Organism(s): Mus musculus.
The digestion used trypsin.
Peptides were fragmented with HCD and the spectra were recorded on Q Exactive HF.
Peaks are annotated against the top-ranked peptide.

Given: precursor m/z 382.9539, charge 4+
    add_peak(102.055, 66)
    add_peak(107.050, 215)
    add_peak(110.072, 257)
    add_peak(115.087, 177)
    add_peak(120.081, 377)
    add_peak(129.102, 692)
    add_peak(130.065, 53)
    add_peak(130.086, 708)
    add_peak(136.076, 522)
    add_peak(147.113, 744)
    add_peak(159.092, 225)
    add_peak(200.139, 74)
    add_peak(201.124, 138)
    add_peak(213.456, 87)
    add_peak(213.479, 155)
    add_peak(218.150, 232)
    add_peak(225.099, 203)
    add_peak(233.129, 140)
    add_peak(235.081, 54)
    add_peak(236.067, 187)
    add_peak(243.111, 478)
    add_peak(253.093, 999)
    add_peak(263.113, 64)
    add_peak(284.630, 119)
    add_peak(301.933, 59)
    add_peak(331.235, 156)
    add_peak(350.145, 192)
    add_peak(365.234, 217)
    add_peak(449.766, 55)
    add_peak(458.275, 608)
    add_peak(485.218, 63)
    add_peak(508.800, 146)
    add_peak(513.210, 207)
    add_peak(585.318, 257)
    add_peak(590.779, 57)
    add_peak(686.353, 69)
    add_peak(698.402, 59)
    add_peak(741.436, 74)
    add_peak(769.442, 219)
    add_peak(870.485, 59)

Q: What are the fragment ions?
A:
ion	m/z
y1	147.113
y2	218.150
y3	331.235
y6++	365.234
y7++	458.275
y8++	508.800
b2	253.093
b3	350.145
b4	513.210
y1-H2O	129.102
y1-NH3	130.086
y2-H2O	200.139
y2-NH3	201.124
b2-H2O	235.081
b9-H2O++	590.779
a2	225.099
a4	485.218
int WRIE	585.318
E immonium	102.055
H immonium	110.072
Y immonium	136.076
W immonium	159.092

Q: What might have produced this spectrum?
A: DHPYTWRIELAK, 0.99

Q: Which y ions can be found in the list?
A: y1, y2, y3, y6, y7 and y8.